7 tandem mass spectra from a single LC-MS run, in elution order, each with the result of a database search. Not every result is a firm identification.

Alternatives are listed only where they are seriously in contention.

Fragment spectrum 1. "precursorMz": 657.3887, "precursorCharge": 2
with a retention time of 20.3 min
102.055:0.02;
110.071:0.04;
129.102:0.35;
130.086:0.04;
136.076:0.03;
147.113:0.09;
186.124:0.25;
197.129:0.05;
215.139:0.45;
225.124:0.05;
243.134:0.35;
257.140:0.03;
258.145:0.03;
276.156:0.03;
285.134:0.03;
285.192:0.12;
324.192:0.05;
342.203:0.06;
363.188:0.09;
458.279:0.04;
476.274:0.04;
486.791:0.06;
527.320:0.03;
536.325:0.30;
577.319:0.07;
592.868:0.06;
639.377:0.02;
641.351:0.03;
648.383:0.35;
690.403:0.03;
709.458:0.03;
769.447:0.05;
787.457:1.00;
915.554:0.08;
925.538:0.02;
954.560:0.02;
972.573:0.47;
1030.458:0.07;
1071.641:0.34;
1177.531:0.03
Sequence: EIVGKPLTLSEK
Match probability: 0.99
Share of listed intensity explained: 93%; Source protein: Aconitate hydratase A (Celly_0466, F0R9H9); Protein's organism: Cellulophaga lytica
Annotated peaks:
- 147.11: y1
- 276.16: y2
- 363.19: y3
- 476.27: y4
- 577.32: y5
- 690.40: y6
- 787.46: y7
- 915.55: y8
- 458.28: y8++
- 972.57: y9
- 486.79: y9++
- 1071.64: y10
- 536.33: y10++
- 592.87: y11++
- 243.13: b2
- 342.20: b3
- 527.32: b5
- 129.10: y1-H2O
- 130.09: y1-NH3
- 258.15: y2-H2O
- 769.45: y7-H2O
- 954.56: y9-H2O
- 225.12: b2-H2O
- 324.19: b3-H2O
- 102.06: a1
- 215.14: a2
- 648.38: prec-H2O++
- 186.12: int GK
- 285.19: int VGK
- 641.35: int PLTLSE

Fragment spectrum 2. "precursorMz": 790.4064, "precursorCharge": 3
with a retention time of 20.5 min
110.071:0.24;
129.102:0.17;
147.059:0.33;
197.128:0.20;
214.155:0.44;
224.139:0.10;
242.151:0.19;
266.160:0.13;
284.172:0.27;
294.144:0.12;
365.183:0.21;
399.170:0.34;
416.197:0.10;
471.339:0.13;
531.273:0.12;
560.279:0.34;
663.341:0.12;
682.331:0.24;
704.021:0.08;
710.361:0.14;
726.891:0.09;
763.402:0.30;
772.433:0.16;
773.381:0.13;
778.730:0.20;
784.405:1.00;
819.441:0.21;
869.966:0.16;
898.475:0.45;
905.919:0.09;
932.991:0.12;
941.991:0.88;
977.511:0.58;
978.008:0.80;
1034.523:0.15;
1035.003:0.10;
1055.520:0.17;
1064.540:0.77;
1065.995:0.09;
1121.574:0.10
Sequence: QLC[+71.0371]ASGTGQTSRVDALNQAIHK
Match probability: 0.90
Source protein: Bifunctional purine biosynthesis protein PurH (purH, F0RCD0); Protein's organism: Cellulophaga lytica
Annotated peaks:
- 284.17: y2
- 819.44: y15++
- 869.97: y16++
- 898.48: y17++
- 941.99: y18++
- 977.51: y19++
- 1064.54: y20++
- 242.15: b2
- 416.20: b3
- 129.10: y1-H2O
- 266.16: y2-H2O
- 932.99: y18-H2O++
- 1055.52: y20-H2O++
- 224.14: b2-H2O
- 399.17: b3-NH3
- 1034.52: b20-H2O++
- 1035.00: b20-NH3++
- 214.16: a2
- 784.41: prec-H2O+++
- 110.07: immonium H
- 978.01: y19++ iso1

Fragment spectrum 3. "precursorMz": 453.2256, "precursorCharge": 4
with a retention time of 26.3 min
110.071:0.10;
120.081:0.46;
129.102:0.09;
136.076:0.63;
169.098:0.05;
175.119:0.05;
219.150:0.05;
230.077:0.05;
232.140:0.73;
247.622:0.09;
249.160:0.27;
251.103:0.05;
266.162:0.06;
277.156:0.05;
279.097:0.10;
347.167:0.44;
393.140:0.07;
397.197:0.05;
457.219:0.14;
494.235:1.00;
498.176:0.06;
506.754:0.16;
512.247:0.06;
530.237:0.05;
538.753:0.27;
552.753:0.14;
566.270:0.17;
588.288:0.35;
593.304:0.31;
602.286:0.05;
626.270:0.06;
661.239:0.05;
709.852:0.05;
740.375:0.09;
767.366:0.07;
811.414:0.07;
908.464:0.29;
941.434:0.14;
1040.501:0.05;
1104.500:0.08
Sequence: IYDNMHKPAFVFDGR
Match probability: 0.99
Share of listed intensity explained: 75%; Source protein: UDP-glucose 6-dehydrogenase (Celly_1354, F0RHE0); Protein's organism: Cellulophaga lytica
Annotated peaks:
- 175.12: y1
- 232.14: y2
- 347.17: y3
- 494.24: y4
- 247.62: y4++
- 593.30: y5
- 740.38: y6
- 811.41: y7
- 908.46: y8
- 709.85: y12++
- 767.37: y13++
- 566.27: y14+++
- 277.16: b2
- 397.20: y7-H2O++
- 249.16: a2
- 169.10: int PA
- 230.08: int DN
- 251.10: int YD-CO
- 266.16: int HK
- 279.10: int YD
- 393.14: int YDN
- 498.18: int DNMH
- 110.07: immonium H
- 120.08: immonium F
- 136.08: immonium Y

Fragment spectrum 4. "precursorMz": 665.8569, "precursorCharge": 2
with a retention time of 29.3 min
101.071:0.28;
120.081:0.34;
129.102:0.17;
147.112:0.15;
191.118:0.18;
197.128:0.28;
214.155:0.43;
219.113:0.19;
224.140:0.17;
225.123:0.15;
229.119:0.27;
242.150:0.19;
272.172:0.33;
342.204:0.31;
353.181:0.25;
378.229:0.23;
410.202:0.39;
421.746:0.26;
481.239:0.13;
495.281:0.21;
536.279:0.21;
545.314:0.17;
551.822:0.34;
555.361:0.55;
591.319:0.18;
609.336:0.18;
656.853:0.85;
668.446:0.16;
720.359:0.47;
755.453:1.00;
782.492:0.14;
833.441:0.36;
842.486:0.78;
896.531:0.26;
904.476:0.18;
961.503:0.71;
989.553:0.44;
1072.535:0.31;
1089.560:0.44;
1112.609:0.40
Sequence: QLQGAIEMEALK
Match probability: 0.99
Share of listed intensity explained: 46%; Source protein: ATPase, P-type (Transporting), HAD superfamily, subfamily IC (Celly_2047, F0RDV8); Protein's organism: Cellulophaga lytica
Annotated peaks:
- 147.11: y1
- 591.32: y5
- 720.36: y6
- 833.44: y7
- 904.48: y8
- 961.50: y9
- 1089.56: y10
- 242.15: b2
- 129.10: y1-H2O
- 1072.54: y10-NH3
- 536.28: y10-H2O++
- 224.14: b2-H2O
- 225.12: b2-NH3
- 353.18: b3-NH3
- 410.20: b4-NH3
- 481.24: b5-NH3
- 101.07: a1
- 214.16: a2
- 656.85: prec-H2O++

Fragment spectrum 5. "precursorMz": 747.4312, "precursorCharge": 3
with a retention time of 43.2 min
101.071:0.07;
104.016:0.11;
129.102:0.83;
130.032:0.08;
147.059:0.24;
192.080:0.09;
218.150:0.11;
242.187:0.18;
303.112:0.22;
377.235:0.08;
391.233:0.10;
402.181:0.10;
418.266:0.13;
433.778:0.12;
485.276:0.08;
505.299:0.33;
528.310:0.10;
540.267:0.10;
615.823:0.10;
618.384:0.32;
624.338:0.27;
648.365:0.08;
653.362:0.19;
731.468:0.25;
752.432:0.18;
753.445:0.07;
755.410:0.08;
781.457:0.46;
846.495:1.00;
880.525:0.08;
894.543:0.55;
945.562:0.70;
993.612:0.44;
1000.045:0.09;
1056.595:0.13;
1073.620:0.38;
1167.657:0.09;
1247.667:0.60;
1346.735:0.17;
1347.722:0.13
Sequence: IKPAVSNALVC[+71.0371]QVDLLSSLAK
Match probability: 0.90
Source protein: Cerebroside-sulfatase (Celly_0426, F0R9D9); Protein's organism: Cellulophaga lytica
Annotated peaks:
- 218.15: y2
- 418.27: y4
- 505.30: y5
- 618.38: y6
- 731.47: y7
- 846.50: y8
- 945.56: y9
- 1073.62: y10
- 1247.67: y11
- 624.34: y11++
- 1346.74: y12
- 1000.05: y19++
- 242.19: b2
- 781.46: b8
- 391.23: b8++
- 894.54: b9
- 993.61: b10
- 1167.66: b11
- 648.37: b12++
- 755.41: b14++
- 129.10: y1-H2O
- 1056.60: y10-NH3
- 528.31: y10-H2O++
- 615.82: y11-NH3++
- 303.11: int C[+71.0371]Q
- 402.18: int VC[+71.0371]Q
- 101.07: immonium Q

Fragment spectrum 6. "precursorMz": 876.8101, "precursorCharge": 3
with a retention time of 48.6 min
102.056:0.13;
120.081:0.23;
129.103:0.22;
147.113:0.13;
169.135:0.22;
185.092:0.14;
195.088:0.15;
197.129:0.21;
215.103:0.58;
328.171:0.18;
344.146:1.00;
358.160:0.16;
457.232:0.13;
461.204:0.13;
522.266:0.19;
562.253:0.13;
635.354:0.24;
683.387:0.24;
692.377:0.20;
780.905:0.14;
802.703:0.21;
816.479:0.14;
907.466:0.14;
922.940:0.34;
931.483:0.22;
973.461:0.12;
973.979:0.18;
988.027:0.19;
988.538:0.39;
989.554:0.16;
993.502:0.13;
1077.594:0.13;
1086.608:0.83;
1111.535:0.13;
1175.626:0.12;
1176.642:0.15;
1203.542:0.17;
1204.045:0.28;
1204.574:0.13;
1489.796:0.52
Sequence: VDELPVMLNKPLYNWTIENLVK
Match probability: 0.90
Share of listed intensity explained: 57%; Source protein: histidine kinase (Celly_1002, F0RE69); Protein's organism: Cellulophaga lytica
Annotated peaks:
- 147.11: y1
- 816.48: y7
- 1489.80: y12
- 988.54: y16++
- 1086.61: y18++
- 215.10: b2
- 344.15: b3
- 457.23: b4
- 129.10: y1-H2O
- 1077.59: y18-H2O++
- 993.50: b9-H2O
- 169.14: int PV-CO
- 197.13: int PV
- 328.17: int PVM
- 358.16: int DEL
- 683.39: int PVMLNK
- 102.06: immonium E

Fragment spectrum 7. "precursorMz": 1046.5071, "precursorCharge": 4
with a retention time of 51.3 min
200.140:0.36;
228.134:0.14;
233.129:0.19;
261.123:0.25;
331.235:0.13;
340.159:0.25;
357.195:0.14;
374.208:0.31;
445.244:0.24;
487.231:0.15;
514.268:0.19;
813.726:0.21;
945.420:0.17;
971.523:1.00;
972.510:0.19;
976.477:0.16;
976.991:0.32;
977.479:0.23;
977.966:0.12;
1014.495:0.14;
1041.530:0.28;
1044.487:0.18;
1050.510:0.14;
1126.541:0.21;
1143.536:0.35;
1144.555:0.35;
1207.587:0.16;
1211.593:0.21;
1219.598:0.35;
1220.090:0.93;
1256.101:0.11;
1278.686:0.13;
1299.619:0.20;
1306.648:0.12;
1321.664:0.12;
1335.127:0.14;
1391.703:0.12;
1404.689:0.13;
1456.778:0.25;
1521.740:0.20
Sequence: LMQSNADNAVVPYLASAPNQFPMFNAALGLYQEHTMTK
Match probability: 0.60
Also possible: none of these [0.40]
Annotated peaks:
- 1207.59: y10
- 1391.70: y12
- 976.48: y17++
- 1219.60: y21++
- 945.42: b9
- 1044.49: b10
- 1143.54: b11
- 1126.54: b11-NH3
- 1220.09: y21++ iso1

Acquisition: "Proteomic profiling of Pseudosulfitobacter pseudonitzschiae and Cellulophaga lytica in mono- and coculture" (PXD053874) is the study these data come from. Species in the dataset: Cellulophaga lytica and Pseudosulfitobacter pseudonitzschiae. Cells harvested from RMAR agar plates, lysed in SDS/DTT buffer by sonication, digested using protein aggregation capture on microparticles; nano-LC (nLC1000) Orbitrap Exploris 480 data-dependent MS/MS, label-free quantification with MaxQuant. Conditions of this sample: material: cells from agar colonies; medium: RMAR agar (1.2% agar). The peptides come from proteins digested with trypsin. The instrument in this experiment was Orbitrap Exploris 480; ions were fragmented by HCD.